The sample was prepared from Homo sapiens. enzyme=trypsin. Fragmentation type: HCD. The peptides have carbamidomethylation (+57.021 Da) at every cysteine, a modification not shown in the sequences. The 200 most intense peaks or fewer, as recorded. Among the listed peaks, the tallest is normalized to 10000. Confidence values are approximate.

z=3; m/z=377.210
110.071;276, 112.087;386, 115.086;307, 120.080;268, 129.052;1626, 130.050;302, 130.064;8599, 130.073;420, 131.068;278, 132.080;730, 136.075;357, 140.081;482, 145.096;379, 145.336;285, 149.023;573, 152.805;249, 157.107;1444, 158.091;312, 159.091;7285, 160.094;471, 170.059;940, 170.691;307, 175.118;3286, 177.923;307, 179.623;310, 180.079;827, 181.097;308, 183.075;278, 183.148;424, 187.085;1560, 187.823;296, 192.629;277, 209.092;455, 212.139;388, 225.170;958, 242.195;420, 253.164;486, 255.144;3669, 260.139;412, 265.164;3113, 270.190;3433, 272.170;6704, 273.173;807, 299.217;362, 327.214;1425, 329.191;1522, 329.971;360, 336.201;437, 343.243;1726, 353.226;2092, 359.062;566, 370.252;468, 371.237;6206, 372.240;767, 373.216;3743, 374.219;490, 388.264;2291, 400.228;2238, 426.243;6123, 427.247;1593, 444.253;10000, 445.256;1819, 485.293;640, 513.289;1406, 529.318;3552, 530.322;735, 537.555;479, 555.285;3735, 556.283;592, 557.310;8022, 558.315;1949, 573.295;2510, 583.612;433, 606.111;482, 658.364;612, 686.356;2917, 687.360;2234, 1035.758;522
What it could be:
1. RLTWEATPR [0.90]
Mods: none | Theoretical neutral mass: 1128.6040 Da | Backbone bonds with an ion: 7 of 8 | Neutral mass: 1128.608 Da | Order taken from the database: R1-L2
Peak annotations: y4 = 444.253, b4 = 557.310, imm. W = 159.091, y2 = 272.170, b3 = 371.237, y4-H2O = 426.243, y3 = 373.216, y5-H2O = 555.285, y2-NH3 = 255.144, a4 = 529.318, b2 = 270.190, y1 = 175.118, b5 = 686.356, y5 = 573.295, b5 M+1 = 687.360, b3-H2O = 353.226, b4 M+1 = 558.315, y4 M+1 = 445.256, a3 = 343.243, y4-H2O M+1 = 427.247, y1-H2O = 157.107, y2 M+1 = 273.173, b3 M+1 = 372.240, a4 M+1 = 530.322, a5 = 658.364, y5-H2O M+1 = 556.283, y3 M+1 = 374.219, b2-NH3 = 253.164, imm. W M+1 = 160.094, a2 = 242.195, imm. R-NH3 = 112.087, y1-NH3 = 158.091